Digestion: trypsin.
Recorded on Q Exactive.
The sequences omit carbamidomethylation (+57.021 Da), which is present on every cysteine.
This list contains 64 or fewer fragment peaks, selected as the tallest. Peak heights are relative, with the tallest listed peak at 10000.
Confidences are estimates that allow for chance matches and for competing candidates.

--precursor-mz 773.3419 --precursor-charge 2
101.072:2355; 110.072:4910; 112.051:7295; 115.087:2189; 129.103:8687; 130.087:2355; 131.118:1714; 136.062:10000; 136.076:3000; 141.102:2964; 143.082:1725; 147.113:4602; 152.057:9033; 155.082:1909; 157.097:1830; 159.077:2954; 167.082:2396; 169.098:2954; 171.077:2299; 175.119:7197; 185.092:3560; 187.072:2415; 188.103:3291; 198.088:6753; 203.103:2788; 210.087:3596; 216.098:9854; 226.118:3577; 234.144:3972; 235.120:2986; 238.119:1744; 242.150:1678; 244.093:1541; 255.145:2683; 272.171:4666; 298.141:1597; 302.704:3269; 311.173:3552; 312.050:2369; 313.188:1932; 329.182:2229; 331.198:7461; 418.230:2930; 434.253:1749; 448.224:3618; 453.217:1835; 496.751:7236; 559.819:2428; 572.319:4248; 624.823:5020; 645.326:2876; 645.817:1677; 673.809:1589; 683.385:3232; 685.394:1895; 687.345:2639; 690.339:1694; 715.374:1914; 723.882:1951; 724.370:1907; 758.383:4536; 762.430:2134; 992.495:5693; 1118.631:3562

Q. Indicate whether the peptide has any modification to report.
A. Yes - phosphorylation on S3.

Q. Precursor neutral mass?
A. A neutral mass of 1544.669 Da follows from (m/z − 1.00728) × 2.

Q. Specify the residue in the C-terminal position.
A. Arginine, i.e. R.

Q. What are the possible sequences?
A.
1. ASS(+79.97)VEPHADGSGVPR [near certain, 98%]

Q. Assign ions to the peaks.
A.
496.75	y10²⁺
175.12	y1
992.50	y10
110.07	H immonium
272.17	y2
758.38	y8
572.32	y6
448.22	y9²⁺
159.08	b2
255.15	y2-NH3
687.35	y7
244.09	int. ADG

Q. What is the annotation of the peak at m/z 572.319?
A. The signal at m/z 572.319 corresponds to y6, namely the last 6 residues (GSGVPR), charge 1+.

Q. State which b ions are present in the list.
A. b2.

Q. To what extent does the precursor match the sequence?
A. Theoretical m/z = 773.3383, thus error = +4.7 ppm.